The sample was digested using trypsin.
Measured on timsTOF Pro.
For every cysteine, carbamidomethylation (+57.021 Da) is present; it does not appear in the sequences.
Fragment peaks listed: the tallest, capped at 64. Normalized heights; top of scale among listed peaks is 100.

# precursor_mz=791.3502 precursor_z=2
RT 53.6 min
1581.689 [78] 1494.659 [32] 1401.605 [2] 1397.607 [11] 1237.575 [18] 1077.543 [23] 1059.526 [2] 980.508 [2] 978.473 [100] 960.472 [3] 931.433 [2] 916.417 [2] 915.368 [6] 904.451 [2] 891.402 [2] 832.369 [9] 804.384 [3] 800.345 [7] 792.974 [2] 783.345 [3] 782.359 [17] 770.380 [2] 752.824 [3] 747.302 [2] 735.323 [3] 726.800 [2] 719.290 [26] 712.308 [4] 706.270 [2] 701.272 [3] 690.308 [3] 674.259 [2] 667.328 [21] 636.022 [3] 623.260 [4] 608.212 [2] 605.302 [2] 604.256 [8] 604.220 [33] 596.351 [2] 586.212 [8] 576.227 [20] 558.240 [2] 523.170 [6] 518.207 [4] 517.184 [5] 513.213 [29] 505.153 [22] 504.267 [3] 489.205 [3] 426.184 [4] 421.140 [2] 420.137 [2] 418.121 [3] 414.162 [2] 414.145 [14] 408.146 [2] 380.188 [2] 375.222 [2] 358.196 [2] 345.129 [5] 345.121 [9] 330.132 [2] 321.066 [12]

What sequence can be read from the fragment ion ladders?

The precursor m/z of 791.3502 at charge 2+ translates to a neutral mass of 1580.686 Da.

y series, read from the C-terminus, beginning at water plus a proton (19.018):
y ion 375.222: +356.204 = an unread stretch
y ion 504.267: +129.045 = E
y ion 667.328: +163.061 = Y
y ion 782.359: +115.031 = D
y ion 978.473: +196.114 = perhaps P + V (order unknown)
y ion 1077.543: +99.070 = V
y ion 1237.575: +160.032 = C(+57.02)
y ion 1397.607: +160.032 = C(+57.02)
y ion 1494.659: +97.052 = P
MH+ - last y ion: 87.03 = S

Take a proton (1.007) as the start and read the b series from the N-terminus:
b ion 345.121: +344.114 = an unread stretch
b ion 505.153: +160.032 = C(+57.02)
b ion 604.220: +99.067 = V
b ion 701.272: +97.052 = P
b ion 800.345: +99.073 = V
b ion 915.368: +115.023 = D

Putting the steps together: SPCCVPVDYE[gap 356.204]. This is not a full sequence.

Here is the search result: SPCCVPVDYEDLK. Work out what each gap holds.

The gap of 356.204 is DLK, calculated 356.206.
The whole peptide comes to 1580.685 Da, against 1580.686 measured.

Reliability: confident
Fragment matches: internal-CC (321.066); b(3) (345.121); y(3)-NH3 (358.196); y(3) (375.222); internal-PCC (418.121); internal-CCV (420.137); y(4) (504.267); b(4) (505.153); internal-DYED (523.170); a(5) (576.227); b(5)-H2O (586.212); b(5) (604.220); internal-PVDYE (604.256); y(5) (667.328); y(11)-H2O^2 (690.308); b(6) (701.272); internal-PVDYED (719.290); y(6) (782.359); b(7) (800.345); b(8) (915.368); y(8)-H2O (960.472); y(8) (978.473); y(9)-H2O (1059.526); y(9) (1077.543); y(10) (1237.575); y(11) (1397.607); y(12) (1494.659); prec (1581.689)